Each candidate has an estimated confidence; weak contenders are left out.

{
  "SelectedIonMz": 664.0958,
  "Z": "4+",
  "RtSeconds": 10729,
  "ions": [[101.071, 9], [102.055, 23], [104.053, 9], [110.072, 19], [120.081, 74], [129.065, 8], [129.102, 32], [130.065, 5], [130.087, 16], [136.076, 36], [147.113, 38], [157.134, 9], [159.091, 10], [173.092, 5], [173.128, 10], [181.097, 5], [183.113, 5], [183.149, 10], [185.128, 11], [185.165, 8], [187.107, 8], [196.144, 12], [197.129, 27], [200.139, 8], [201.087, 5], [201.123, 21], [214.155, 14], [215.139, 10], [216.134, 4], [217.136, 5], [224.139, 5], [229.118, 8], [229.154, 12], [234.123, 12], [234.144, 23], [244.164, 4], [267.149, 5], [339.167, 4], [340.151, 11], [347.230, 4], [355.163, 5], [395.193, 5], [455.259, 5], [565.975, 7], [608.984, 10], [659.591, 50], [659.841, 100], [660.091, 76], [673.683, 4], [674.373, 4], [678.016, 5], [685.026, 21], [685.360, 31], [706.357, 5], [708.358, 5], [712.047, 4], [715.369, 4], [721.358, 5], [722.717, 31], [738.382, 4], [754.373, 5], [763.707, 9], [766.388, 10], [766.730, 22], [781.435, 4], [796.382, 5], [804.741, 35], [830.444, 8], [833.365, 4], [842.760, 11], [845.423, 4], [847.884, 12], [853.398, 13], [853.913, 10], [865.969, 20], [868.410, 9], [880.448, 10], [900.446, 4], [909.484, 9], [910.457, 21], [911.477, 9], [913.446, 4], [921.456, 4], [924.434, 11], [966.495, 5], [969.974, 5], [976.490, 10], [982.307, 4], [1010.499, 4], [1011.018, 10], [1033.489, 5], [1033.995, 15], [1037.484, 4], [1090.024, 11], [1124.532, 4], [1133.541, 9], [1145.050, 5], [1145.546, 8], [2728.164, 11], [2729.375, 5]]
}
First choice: QLDMILDEQRRYVSSLTEEISK, very likely, 90%
Monoisotopic mass: 2652.3429 Da | Mass error: +4.2 ppm | Protein match: Protein ERGIC-53 (LMAN1, P49257) | Measured neutral mass: 2652.354 Da
Interpreted peaks: 101.071 = a(1), 102.055 = immonium E, 104.053 = immonium M, 129.102 = y(1)-H2O, 130.087 = y(1)-NH3, 136.076 = immonium Y, 147.113 = y(1), 214.155 = a(2), 216.134 = y(2)-H2O, 224.139 = b(2)-H2O, 234.144 = y(2), 339.167 = b(3)-H2O, 340.151 = b(3)-NH3, 347.230 = y(3), 565.975 = y(14)+++, 608.984 = y(15)+++, 659.591 = prec-H2O++++, 659.841 = prec-NH3++++, 660.091 = prec-NH3++++ 13C, 685.026 = y(17)+++, 685.360 = y(17)+++ 13C, 706.357 = y(6), 722.717 = y(18)+++, 766.388 = y(19)+++, 766.730 = y(19)+++ 13C, 804.741 = y(20)+++, 976.490 = y(9)-NH3, 1145.050 = b(19)-H2O++, 1145.546 = b(19)-NH3++

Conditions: The sample was prepared from Homo sapiens. Sample conditions: method: Q Exactive, LC-MS/MS. Digestion of the proteins employed trypsin. Precursors were fragmented using HCD.